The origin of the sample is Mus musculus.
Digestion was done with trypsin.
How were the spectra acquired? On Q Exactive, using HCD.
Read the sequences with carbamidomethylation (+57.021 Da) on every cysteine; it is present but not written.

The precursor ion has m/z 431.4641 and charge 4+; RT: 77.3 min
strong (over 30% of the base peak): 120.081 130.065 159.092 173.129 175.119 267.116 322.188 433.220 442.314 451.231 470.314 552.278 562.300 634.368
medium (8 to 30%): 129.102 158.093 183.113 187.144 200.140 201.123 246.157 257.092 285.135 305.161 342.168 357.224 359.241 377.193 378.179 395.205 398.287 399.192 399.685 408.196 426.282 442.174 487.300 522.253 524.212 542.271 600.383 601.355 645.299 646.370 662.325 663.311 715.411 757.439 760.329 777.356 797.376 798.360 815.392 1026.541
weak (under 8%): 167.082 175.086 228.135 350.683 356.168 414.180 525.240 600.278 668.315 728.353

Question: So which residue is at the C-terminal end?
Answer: Residue: arginine (R).

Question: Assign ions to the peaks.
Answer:
322.188 → y(2)
120.081 → F immonium
175.119 → y(1)
451.231 → y(3)
159.092 → W immonium
173.129 → internal-SI-CO
552.278 → y(4)
433.220 → y(3)-H2O
395.205 → b(3)
158.093 → y(1)-NH3
522.253 → b(8)^2+
408.196 → b(6)^2+
201.123 → internal-SI
663.311 → y(5)-NH3
815.392 → b(6)
542.271 → b(4)
777.356 → y(6)-H2O
305.161 → y(2)-NH3
285.135 → internal-HF
378.179 → b(3)-NH3
399.192 → b(6)-H2O^2+
399.685 → b(6)-NH3^2+
377.193 → b(3)-H2O
183.113 → internal-SI-H2O
797.376 → b(6)-H2O
662.325 → y(5)-H2O
798.360 → b(6)-NH3
414.180 → internal-EHF
356.168 → b(5)-NH3^2+
728.353 → b(5)

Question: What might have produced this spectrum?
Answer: KEHFWSIDQTEFR (confident, 99%)

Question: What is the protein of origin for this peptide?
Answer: Myoferlin (Myof, Q69ZN7), residues 1853 to 1865.